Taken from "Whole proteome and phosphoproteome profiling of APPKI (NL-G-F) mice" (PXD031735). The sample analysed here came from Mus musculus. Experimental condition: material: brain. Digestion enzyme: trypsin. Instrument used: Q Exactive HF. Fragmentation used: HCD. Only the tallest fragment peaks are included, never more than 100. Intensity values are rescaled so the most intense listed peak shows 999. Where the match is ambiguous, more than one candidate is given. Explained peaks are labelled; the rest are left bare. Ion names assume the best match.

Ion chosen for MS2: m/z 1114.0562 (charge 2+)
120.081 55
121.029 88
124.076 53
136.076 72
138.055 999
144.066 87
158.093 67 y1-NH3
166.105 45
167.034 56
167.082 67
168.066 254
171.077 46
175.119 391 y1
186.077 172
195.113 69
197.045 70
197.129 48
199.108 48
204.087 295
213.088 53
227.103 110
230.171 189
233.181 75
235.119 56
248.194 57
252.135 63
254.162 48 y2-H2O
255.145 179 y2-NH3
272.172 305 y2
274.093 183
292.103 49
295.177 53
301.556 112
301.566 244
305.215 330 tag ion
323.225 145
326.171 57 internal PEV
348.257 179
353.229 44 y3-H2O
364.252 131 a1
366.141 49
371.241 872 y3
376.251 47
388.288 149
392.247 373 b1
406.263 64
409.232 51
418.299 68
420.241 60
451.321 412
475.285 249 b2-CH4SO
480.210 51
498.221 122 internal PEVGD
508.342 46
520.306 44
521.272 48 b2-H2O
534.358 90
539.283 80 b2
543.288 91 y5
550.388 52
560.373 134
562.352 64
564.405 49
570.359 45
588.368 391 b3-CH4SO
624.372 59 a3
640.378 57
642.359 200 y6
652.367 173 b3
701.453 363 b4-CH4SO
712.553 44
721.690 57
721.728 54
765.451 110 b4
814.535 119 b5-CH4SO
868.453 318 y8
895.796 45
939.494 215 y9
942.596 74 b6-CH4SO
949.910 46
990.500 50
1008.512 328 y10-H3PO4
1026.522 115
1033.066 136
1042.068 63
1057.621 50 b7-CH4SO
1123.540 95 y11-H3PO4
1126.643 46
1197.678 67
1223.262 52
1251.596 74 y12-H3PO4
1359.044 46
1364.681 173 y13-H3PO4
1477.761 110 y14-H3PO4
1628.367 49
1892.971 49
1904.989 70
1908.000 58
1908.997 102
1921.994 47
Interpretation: [TMTpro]-SM[Oxidation]IILQDS[Phospho]APEVGDVPR
Posterior probability: 0.99
Modifications: a TMTpro tag on the N-terminus, oxidation on M2 and phosphorylation on S8
Organism: Mus musculus